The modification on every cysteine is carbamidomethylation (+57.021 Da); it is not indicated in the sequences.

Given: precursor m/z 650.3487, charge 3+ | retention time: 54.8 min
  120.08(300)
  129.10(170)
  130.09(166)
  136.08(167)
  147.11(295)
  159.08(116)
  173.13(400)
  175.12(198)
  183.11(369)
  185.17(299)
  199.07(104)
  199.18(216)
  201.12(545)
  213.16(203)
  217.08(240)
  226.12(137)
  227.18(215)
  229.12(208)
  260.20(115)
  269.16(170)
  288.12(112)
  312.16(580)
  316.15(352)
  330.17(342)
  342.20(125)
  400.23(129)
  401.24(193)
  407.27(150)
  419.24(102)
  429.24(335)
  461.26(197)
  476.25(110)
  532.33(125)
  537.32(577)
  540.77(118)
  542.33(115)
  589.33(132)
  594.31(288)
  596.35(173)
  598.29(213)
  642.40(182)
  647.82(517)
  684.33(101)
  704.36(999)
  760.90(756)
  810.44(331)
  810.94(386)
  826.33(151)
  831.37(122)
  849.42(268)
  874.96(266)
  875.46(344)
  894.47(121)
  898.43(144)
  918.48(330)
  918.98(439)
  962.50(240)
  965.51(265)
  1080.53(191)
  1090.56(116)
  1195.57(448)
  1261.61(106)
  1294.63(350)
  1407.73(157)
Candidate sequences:
  LSEVILVDDASERDFLK 0.99
Elemental formula: C86H141N21O30
Monoisotopic mass: 1948.0153 Da
Matched intensity: 76%
Backbone bonds with an ion: 13 of 16
Measured neutral mass: 1948.024 Da
Order not fixed by the main ion series: S11-D14
Peaks accounted for: F immonium (120.08), y_1-H2O (129.10), y_1-NH3 (130.09), y_1 (147.11), internal-AS (159.08), a_2 (173.13), b_2-H2O (183.11), internal-VI-CO (185.17), internal-SE-H2O (199.07), internal-IL-CO (199.18), b_2 (201.12), internal-VI (213.16), internal-SE (217.08), internal-IL (227.18), internal-EV (229.12), y_2 (260.20), internal-ASE (288.12), b_3-H2O (312.16), internal-SEV (316.15), b_3 (330.17), internal-EVI (342.20), a_4 (401.24), y_3 (407.27), b_4 (429.24), y_9^2 (540.77), b_5 (542.33), y_10^2 (598.29), y_11^2 (647.82), y_12^2 (704.36), y_13^2 (760.90), y_14^2 (810.44), y_14^2 M+1 (810.94), y_15^2 (874.96), y_15^2 M+1 (875.46), y_7 (894.47), y_16^2 (918.48), y_16^2 M+1 (918.98), y_8 (965.51), y_9 (1080.53), y_10 (1195.57), y_11 (1294.63), y_12 (1407.73)

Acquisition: This sample is of Homo sapiens origin. Fragmentation was carried out by HCD.